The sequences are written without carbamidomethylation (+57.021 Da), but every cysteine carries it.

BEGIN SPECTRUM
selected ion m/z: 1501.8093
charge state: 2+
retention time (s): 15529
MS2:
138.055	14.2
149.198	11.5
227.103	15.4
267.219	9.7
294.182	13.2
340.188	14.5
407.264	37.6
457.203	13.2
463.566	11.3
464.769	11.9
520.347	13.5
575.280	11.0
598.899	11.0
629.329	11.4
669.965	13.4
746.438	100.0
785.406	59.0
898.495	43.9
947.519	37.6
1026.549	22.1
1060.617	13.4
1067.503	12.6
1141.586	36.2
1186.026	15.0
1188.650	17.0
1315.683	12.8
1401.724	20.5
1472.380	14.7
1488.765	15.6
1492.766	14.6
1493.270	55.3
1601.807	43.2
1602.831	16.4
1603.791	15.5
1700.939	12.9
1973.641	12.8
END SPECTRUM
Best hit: SKLDQGGVIQDFINALDQLSNPELLFK - 0.90
Chemical formula: C135H216N34O43; Intensity explained: 65%; Source protein: DNA-dependent protein kinase catalytic subunit (PRKDC, P78527); Protein's organism: Homo sapiens; Measured neutral mass: 3001.604 Da; Order not shown by the fragments: S1-G6, G7-V8, F12-I13, N14-D17, S20-N21, P22-E23, F26-K27
Identified fragments: y2 (294.182), y3 (407.264), y4 (520.347), y6 (746.438), y8 (947.519), y9 (1060.617), y10 (1188.650), b6 (629.329), b8 (785.406), b9 (898.495), b10 (1026.549), b11 (1141.586), b13 (1401.724), precursor-H2O^2 (1492.766), precursor-NH3^2 (1493.270), int. PE (227.103), int. PEL (340.188)

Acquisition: The analysed material came from Homo sapiens. Conditions of this sample: strain: HCT116; material: cells; medium: SILAC RPMI 1640 with dialysed fetal bovine serum; method: triple SILAC, Q Exactive DDA Top12 proteome. The proteins underwent trypsin digestion. Spectra were acquired by HCD fragmentation.